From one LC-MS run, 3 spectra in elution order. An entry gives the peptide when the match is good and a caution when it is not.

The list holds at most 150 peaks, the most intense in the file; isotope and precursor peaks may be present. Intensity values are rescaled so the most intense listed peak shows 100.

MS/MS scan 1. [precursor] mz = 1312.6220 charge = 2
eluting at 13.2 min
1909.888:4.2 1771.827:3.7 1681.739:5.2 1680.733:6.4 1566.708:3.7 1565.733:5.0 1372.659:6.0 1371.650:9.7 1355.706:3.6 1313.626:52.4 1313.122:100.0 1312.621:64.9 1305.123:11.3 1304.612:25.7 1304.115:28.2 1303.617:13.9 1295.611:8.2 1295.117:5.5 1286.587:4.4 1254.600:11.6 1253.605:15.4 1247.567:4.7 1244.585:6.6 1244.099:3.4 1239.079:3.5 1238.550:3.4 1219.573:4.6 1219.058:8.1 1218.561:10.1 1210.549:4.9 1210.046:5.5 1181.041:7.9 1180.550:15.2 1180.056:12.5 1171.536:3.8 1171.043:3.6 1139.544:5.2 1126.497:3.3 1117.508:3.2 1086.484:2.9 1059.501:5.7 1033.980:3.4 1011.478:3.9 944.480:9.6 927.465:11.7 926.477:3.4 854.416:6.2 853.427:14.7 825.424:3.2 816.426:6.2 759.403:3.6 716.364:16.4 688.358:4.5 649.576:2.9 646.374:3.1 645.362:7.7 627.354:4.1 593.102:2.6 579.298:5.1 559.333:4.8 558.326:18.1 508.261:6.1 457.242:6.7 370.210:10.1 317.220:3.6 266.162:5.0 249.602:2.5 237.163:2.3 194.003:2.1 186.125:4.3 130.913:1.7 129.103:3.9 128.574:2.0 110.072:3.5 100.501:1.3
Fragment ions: 317.220 is y3 | 558.326 is y6 | 645.362 is y7 | 759.403 is y8 | 816.426 is y9 | 944.480 is y10 | 1059.501 is y11 | 1371.650 is y14 | 1771.827 is y18 | 1180.056 is y24++ | 1244.099 is y25++ | 266.162 is b2 | 508.261 is b5 | 579.298 is b6 | 716.364 is b7 | 853.427 is b8 | 1011.478 is b10 | 1139.544 is b11 | 1253.605 is b12 | 1565.733 is b15 | 1680.733 is b16 | 1033.980 is b20++ | 1218.561 is b24++ | 627.354 is y7-H2O | 926.477 is y10-H2O | 927.465 is y10-NH3 | 1171.043 is y24-H2O++ | 1117.508 is b22-NH3++ | 1210.046 is b24-NH3++ | 1238.550 is b25-NH3++ | 688.358 is a7 | 825.424 is a8 | 1303.617 is precursor-H2O++ | 1304.115 is precursor-NH3++ | 1312.621 is precursor++ | 186.125 is internal KG | 370.210 is internal PSGK | 110.072 is H immonium | 559.333 is y6 isotope | 646.374 is y7 isotope | 854.416 is b8 isotope | 1171.536 is y24-H2O++ isotope | 1180.550 is y24++ isotope | 1181.041 is y24++ 2nd isotope | 1210.549 is b24-NH3++ isotope | 1219.058 is b24++ isotope | 1219.573 is b24++ 2nd isotope | 1244.585 is y25++ isotope | 1254.600 is b12 isotope | 1304.612 is precursor-NH3++ isotope | 1305.123 is precursor-NH3++ 2nd isotope | 1313.122 is precursor++ isotope | 1313.626 is precursor++ 2nd isotope | 1372.659 is y14 isotope | 1681.739 is b16 isotope
First choice: HKGGQAHHGTQNPSQDQGNSPSGKGL (near certain, 99%)
Formula: C106H166N40O39
Measured neutral mass: 2623.229 Da
Order not shown by the fragments: G3-Q5, G9-T10, P13-Q15, P21-G23, G25-L26

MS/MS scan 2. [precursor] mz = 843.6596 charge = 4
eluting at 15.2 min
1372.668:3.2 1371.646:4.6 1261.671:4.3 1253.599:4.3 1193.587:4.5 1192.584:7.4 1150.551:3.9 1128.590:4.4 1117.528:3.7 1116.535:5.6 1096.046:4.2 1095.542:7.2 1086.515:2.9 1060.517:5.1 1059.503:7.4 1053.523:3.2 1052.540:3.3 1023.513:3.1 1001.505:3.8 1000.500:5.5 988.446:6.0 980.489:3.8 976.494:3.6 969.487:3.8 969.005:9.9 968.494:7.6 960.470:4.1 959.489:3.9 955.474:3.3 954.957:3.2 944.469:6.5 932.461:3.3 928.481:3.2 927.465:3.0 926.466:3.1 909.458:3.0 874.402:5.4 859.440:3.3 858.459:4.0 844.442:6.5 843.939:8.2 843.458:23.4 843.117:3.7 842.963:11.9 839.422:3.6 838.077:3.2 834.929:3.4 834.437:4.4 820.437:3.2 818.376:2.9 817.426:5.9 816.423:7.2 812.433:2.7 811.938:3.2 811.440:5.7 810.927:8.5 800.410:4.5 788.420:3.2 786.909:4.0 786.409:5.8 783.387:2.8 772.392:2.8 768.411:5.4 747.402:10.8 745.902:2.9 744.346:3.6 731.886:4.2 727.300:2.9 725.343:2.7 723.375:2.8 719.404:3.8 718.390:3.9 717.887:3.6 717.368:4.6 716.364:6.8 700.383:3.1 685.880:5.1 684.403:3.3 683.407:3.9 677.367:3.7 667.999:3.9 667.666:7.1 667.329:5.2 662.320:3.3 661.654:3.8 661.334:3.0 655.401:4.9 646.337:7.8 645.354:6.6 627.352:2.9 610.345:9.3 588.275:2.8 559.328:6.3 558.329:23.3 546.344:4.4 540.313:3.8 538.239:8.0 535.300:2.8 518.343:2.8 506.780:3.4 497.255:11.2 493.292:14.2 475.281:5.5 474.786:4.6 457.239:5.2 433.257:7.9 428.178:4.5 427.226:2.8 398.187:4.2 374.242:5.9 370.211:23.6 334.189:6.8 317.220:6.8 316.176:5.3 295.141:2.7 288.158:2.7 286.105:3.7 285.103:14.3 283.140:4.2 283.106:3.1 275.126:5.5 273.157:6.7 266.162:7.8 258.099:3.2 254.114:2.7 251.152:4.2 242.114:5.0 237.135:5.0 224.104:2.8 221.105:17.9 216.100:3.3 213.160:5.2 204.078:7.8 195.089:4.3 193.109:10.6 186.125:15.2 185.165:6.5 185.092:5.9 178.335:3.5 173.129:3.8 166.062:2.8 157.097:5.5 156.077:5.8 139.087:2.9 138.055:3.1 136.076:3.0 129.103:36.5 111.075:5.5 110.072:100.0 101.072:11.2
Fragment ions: 317.220 is y3 | 374.242 is y4 | 558.329 is y6 | 645.354 is y7 | 816.423 is y9 | 944.469 is y10 | 1059.503 is y11 | 1371.646 is y14 | 954.957 is y19++ | 772.392 is y30++++ | 285.103 is b2 | 398.187 is b3 | 497.255 is b4 | 610.345 is b5 | 747.402 is b6 | 506.780 is b8++ | 535.300 is b9++ | 731.886 is b13++ | 800.410 is b14++ | 1000.500 is b18++ | 667.329 is b18+++ | 540.313 is y6-H2O | 627.352 is y7-H2O | 926.466 is y10-H2O | 1372.668 is y27-NH3++ | 221.105 is b2-CH4SO | 334.189 is b3-CH4SO | 433.257 is b4-CH4SO | 546.344 is b5-CH4SO | 683.407 is b6-CH4SO | 1052.540 is b9-NH3 | 723.375 is b13-NH3++ | 719.404 is a6 | 224.104 is internal PSG-H2O | 242.114 is internal PSG | 273.157 is internal SGK | 370.211 is internal PSGK | 427.226 is internal PSGKG | 428.178 is internal PSQD | 101.072 is Q immonium | 110.072 is H immonium | 111.075 is H immonium isotope | 286.105 is b2 isotope | 559.328 is y6 isotope | 667.666 is b18+++ isotope | 667.999 is b18+++ 2nd isotope | 684.403 is b6-CH4SO isotope | 817.426 is y9 isotope | 927.465 is y10-H2O isotope | 928.481 is y10-H2O 2nd isotope | 955.474 is y19++ isotope | 1060.517 is y11 isotope
First choice: HM[+15.9949]IVIHHKGGQAHHGTQNPSQDQGNSPSGKGL at M+1 (likely, 80%); H[+15.9949]MIVIHHKGGQAHHGTQNPSQDQGNSPSGKGL at M+1 (long shot, 15%)
Measured neutral mass: 3370.609 Da (M+1 peak)

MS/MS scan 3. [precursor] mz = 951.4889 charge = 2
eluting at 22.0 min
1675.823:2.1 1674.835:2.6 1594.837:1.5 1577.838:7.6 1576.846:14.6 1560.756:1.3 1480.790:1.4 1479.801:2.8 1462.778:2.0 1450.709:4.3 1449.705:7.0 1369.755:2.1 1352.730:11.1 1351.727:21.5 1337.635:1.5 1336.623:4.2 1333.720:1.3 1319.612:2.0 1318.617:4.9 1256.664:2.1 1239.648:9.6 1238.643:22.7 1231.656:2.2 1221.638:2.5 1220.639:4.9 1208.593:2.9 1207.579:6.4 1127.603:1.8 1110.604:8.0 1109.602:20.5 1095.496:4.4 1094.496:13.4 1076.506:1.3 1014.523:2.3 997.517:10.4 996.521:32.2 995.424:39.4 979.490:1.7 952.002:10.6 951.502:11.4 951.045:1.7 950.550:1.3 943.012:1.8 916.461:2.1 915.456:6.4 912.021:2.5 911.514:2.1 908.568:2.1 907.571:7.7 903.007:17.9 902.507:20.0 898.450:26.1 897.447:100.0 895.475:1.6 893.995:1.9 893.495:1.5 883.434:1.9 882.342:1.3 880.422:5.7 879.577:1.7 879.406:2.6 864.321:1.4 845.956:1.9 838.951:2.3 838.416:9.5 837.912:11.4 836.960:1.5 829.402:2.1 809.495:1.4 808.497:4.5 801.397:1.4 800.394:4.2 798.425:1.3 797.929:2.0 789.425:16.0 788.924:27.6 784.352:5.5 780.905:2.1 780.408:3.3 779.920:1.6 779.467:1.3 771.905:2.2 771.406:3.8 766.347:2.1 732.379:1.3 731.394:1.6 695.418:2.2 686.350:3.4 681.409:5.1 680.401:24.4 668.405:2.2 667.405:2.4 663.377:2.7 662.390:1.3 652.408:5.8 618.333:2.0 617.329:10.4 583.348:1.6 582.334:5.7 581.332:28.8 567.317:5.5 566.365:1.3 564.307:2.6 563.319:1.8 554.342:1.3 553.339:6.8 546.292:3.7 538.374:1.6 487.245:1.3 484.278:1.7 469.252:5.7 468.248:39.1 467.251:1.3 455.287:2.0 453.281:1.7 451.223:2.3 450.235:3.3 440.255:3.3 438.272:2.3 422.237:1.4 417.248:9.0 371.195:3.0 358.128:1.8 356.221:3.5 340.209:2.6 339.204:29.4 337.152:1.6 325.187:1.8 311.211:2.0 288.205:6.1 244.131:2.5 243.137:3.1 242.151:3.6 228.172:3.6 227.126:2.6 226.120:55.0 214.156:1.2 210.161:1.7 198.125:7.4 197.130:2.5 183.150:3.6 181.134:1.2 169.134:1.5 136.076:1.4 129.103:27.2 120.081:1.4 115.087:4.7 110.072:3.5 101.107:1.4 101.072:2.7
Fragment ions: 288.205 is y2 | 417.248 is y3 | 546.292 is y4 | 617.329 is y5 | 995.424 is y8 | 1094.496 is y9 | 1207.579 is y10 | 1336.623 is y11 | 1449.705 is y12 | 1674.835 is y14 | 837.912 is y14++ | 228.172 is b2 | 453.281 is b4 | 566.365 is b5 | 695.418 is b6 | 808.497 is b7 | 907.571 is b8 | 686.350 is y6-H3PO4 | 800.394 is y7-H3PO4 | 897.447 is y8-H3PO4 | 996.521 is y9-H3PO4 | 1109.602 is y10-H3PO4 | 1238.643 is y11-H3PO4 | 1318.617 is y11-H2O | 1351.727 is y12-H3PO4 | 1479.801 is y13-H3PO4 | 1560.756 is y13-NH3 | 1576.846 is y14-H3PO4 | 788.924 is y14-H3PO4++ | 829.402 is y14-NH3++ | 210.161 is b2-H2O | 836.960 is b15-H3PO4++ | 101.107 is a1 | 538.374 is a5 | 879.577 is a8 | 902.507 is precursor-H3PO4++ | 951.502 is precursor++ | 169.134 is internal VP-CO | 197.130 is internal VP | 198.125 is internal PQ-CO | 214.156 is internal QL-CO | 226.120 is internal PQ | 242.151 is internal QL | 243.137 is internal LE | 325.187 is internal VPQ | 339.204 is internal PQL | 356.221 is internal LEI | 371.195 is internal QLE | 438.272 is internal VPQL | 455.287 is internal LEIV | 468.248 is internal PQLE | 484.278 is internal QLEI | 581.332 is internal PQLEI | 680.401 is internal PQLEIV | 101.072 is Q immonium | 227.126 is internal PQ isotope | 340.209 is internal PQL isotope | 469.252 is internal PQLE isotope | 582.334 is internal PQLEI isotope | 618.333 is y5 isotope | 681.409 is internal PQLEIV isotope | 789.425 is y14-H3PO4++ isotope | 801.397 is y7-H3PO4 isotope | 809.495 is b7 isotope | 838.416 is y14++ isotope | 898.450 is y8-H3PO4 isotope | 903.007 is precursor-H3PO4++ isotope | 908.568 is b8 isotope | 952.002 is precursor++ isotope | 997.517 is y9-H3PO4 isotope | 1095.496 is y9 isotope | 1110.604 is y10-H3PO4 isotope | 1208.593 is y10 isotope | 1239.648 is y11-H3PO4 isotope | 1319.612 is y11-H2O isotope | 1337.635 is y11 isotope | 1352.730 is y12-H3PO4 isotope | 1450.709 is y12 isotope | 1480.790 is y13-H3PO4 isotope | 1577.838 is y14-H3PO4 isotope | 1675.823 is y14 isotope
First choice: KVPQLEIVPNS[+79.9663]AEERL (near certain, 98%)
Formula: C80H137N22O29P
Measured neutral mass: 1900.963 Da
Order not shown by the fragments: K1-V2, P3-Q4, P9-S11, R15-L16

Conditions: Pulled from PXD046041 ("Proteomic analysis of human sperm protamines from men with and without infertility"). Sample origin: Homo sapiens. The sample: material: sperm; extract: acid-extracted protamines, gel bands of protamine 1 and 2. The proteins had been digested by chymotrypsin. The measurements were made on Orbitrap Fusion Lumos.